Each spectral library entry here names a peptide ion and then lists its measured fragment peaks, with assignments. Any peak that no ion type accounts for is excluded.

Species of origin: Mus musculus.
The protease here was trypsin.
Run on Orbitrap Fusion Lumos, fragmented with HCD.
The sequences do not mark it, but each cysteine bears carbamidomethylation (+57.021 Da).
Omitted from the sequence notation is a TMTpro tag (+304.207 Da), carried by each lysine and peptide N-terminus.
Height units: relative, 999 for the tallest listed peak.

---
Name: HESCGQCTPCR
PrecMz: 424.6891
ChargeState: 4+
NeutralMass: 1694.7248
mass_to_charge: [110.07,175.12,216.61,305.21,318.12,335.15,432.20,438.20,502.23]
y: [775,522,95,154,162,141,999,259,306]
annotation: ["imm H","y1","y3++","cleaved tag","y2-NH3","y2","y3","b5++","b6++"]
Confidence: fairly high, 95%

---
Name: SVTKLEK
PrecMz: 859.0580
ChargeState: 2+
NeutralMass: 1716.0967
mass_to_charge: [305.21,392.25,451.32,491.31,580.36,592.36,693.45,850.05,996.67,1024.67,1125.75,1137.75,1226.80,1266.79,1325.86]
y: [608,563,999,327,402,258,481,249,209,731,203,571,337,680,187]
annotation: ["cleaved tag","b1","y1","b2","y2","b3","y3","precursor-H2O++","a4","b4","y4","b5","y5","b6","y6"]
Confidence: high, 99%